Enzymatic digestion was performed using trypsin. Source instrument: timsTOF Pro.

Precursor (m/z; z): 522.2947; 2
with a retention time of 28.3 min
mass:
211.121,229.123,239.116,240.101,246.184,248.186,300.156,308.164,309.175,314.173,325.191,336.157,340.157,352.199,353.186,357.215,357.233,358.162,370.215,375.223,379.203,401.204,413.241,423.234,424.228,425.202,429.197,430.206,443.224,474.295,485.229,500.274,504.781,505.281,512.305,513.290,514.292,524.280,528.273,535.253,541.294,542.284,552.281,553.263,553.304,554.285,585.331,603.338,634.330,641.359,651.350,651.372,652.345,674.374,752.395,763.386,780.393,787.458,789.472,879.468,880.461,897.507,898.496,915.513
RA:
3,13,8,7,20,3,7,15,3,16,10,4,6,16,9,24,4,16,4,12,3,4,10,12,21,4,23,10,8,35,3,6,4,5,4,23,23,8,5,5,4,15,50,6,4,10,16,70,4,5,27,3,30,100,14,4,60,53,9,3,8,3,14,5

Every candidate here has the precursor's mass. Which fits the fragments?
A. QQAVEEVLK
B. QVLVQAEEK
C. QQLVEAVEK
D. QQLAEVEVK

Best fit: D
Number of matched b and y ions: 3 for A, 1 for B, 5 for C and 8 for D.

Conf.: very high
Marked peaks: 239.116 b2-H2O, 240.101 b2-NH3, 246.184 y2, 300.156 int(AEV), 314.173 int(LAE), 352.199 b3-H2O, 353.186 b3-NH3, 357.215 y3-H2O, 358.162 int(EVE), 370.215 b3, 375.223 y3, 413.241 int(LAEV), 423.234 b4-H2O, 429.197 int(AEVE), 474.295 y4, 513.290 prec-H2O 2+, 552.281 b5-H2O, 553.263 b5-NH3, 585.331 y5-H2O, 603.338 y5, 651.350 b6-H2O, 674.374 y6, 780.393 b7-H2O, 787.458 y7, 879.468 b8-H2O, 897.507 y8-H2O, 898.496 y8-NH3, 915.513 y8